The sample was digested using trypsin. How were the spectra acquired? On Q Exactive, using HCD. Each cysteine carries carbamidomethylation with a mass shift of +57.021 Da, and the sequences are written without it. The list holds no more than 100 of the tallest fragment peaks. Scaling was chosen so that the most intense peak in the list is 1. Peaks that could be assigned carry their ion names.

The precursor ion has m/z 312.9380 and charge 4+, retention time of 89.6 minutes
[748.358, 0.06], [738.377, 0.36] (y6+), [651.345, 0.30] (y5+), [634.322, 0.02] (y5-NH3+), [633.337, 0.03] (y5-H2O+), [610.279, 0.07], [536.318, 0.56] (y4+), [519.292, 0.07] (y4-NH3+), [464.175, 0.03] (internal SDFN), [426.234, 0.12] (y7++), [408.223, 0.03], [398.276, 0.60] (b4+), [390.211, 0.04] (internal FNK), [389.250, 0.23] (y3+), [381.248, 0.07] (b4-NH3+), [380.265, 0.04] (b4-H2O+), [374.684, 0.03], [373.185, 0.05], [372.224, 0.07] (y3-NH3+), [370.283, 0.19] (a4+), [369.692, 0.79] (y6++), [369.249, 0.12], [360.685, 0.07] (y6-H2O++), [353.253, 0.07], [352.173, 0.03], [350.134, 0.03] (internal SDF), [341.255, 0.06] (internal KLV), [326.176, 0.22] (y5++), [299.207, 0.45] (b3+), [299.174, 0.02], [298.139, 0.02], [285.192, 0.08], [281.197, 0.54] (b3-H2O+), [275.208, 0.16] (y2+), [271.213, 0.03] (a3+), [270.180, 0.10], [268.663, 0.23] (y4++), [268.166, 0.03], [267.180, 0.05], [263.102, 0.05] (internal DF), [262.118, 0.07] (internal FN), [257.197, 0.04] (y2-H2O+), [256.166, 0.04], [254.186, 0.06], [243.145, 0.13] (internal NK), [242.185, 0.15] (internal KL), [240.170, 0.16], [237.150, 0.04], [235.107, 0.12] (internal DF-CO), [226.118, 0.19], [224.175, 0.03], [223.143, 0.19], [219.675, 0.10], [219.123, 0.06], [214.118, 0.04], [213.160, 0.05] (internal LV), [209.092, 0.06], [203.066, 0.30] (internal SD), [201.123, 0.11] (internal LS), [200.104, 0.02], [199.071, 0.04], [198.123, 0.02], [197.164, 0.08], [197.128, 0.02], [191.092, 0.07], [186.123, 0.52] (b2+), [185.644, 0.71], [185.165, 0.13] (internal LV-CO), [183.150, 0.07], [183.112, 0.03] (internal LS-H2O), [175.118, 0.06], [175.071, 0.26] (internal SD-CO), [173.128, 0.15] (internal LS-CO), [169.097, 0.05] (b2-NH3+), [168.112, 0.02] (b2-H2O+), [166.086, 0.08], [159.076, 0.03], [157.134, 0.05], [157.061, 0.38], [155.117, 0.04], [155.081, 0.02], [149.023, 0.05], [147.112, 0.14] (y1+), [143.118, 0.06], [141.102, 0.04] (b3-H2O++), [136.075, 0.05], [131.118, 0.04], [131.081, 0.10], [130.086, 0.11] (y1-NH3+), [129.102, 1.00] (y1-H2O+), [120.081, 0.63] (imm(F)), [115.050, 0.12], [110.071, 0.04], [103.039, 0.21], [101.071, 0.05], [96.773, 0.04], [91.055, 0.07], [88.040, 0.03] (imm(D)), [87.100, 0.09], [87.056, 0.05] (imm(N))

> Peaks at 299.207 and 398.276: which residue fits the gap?
The spacing of 99.069 matches valine (V), whose residue mass is 99.068.

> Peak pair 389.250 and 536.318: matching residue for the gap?
gap=147.068; residue=phenylalanine (F); residue mass=147.068

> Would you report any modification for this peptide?
Negative.

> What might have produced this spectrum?
GKLVLSDFNKK
Confidence: very high, 99%
Runners-up: -

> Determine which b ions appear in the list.
b2, b3 and b4.